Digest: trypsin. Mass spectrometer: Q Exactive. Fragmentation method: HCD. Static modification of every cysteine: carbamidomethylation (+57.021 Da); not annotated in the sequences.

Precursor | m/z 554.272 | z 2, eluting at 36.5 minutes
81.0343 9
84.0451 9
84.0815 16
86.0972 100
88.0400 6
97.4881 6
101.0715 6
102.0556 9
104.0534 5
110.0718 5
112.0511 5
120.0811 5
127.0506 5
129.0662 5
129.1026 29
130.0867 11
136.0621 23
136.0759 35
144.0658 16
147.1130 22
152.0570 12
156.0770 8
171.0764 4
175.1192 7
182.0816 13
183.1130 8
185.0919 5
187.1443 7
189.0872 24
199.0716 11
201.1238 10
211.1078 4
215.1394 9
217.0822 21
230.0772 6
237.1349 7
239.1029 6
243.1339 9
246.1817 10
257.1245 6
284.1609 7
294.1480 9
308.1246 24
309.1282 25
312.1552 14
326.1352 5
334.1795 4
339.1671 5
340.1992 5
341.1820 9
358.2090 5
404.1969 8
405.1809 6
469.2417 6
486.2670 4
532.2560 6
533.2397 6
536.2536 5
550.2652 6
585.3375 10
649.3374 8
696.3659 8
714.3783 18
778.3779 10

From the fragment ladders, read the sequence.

Given a precursor m/z of 554.272 and a charge of 2+, the neutral mass equals 1106.529 Da.

y ladder as read from the C-terminus, with water plus a proton (19.018) as the base:
y1 147.1130: +128.0952 = K
y2 294.1480: +147.0350 = M(+15.99)
y4 550.2652: +256.1172 = possibly Q + Q
y5 649.3374: +99.0722 = V
y6 778.3779: +129.0405 = E
Step from the final y ion to the whole peptide (MH+): 329.16 = an unassigned stretch

Combined: [329.16]EV[256.1172]M[Oxidation]K. These steps give only the mass of each gap.

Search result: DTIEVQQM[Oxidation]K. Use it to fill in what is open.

329.16: DTI, 329.159 by calculation
256.1172: QQ, 256.117 by calculation
Peptide mass: 1106.528 Da (calculated).

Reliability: 99%
Assigned peaks: 84.0451: immonium E-H2O, 84.0815: immonium K-NH3, 86.0972: immonium L/I, 88.0400: a1, 101.0715: immonium Q, 102.0556: immonium E, 104.0534: immonium M, 129.1026: y1-H2O, 130.0867: y1-NH3, 147.1130: y1, 189.0872: a2, 199.0716: b2-H2O, 217.0822: b2, 294.1480: y2, 312.1552: b3-H2O, 358.2090: y3-CH4SO, 404.1969: y3-H2O, 405.1809: y3-NH3, 486.2670: y4-CH4SO, 532.2560: y4-H2O, 533.2397: y4-NH3, 550.2652: y4, 585.3375: y5-CH4SO, 649.3374: y5, 714.3783: y6-CH4SO, 778.3779: y6